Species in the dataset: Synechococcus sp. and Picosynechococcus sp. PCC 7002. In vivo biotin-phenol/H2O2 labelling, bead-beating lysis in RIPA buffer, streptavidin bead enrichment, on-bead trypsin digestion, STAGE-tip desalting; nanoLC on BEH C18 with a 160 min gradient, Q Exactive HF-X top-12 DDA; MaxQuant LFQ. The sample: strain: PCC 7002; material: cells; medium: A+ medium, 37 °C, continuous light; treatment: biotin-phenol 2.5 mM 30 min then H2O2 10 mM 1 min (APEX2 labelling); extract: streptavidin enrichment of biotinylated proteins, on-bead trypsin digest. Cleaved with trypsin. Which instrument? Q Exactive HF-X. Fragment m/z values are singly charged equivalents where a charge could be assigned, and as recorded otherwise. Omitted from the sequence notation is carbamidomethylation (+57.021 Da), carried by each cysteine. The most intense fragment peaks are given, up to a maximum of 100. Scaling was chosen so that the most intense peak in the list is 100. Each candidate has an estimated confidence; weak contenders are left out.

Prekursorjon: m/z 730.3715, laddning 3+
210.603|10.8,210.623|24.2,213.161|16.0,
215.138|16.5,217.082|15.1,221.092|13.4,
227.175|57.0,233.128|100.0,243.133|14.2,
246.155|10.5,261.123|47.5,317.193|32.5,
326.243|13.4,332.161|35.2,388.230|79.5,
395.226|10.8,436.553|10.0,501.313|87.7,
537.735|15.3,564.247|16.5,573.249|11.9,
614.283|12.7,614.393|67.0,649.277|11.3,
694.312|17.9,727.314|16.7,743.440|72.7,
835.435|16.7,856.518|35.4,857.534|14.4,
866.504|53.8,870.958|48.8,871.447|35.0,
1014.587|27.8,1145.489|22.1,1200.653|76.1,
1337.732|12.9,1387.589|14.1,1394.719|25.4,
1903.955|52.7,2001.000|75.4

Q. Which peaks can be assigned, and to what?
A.
| m/z | ion |
|---|---|
| 246.155 | y2 |
| 317.193 | y3 |
| 388.230 | y4 |
| 501.313 | y5 |
| 614.393 | y6 |
| 743.440 | y7 |
| 856.518 | y8 |
| 1014.587 | y10 |
| 1200.653 | y12 |
| 1337.732 | y13 |
| 1394.719 | y14 |
| 835.435 | y16++ |
| 870.958 | y17++ |
| 1903.955 | y18 |
| 2001.000 | y19 |
| 215.138 | internal-LE-CO |
| 217.082 | internal-ES |
| 227.175 | internal-LL |
| 233.128 | internal-PY-CO |
| 243.133 | internal-LE |
| 261.123 | internal-PY |
| 332.161 | internal-PYA |

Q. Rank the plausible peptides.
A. TSPYAFQGHGESALELLAAAR
Posterior probability: 99%
Lower-ranked matches: -

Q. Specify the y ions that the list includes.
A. y2, y3, y4, y5, y6, y7, y8, y10, y12, y13, y14, y16, y17, y18 and y19.

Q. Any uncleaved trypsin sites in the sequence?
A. No missed sites.

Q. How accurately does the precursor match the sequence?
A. By calculation the m/z is 730.3710, which means an error of +0.6 ppm.

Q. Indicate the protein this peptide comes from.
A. 3-deoxy-7-phosphoheptulonate synthase (aroF, A0ABT6EVM0, Candidatus Synechococcus), residues 141 to 161.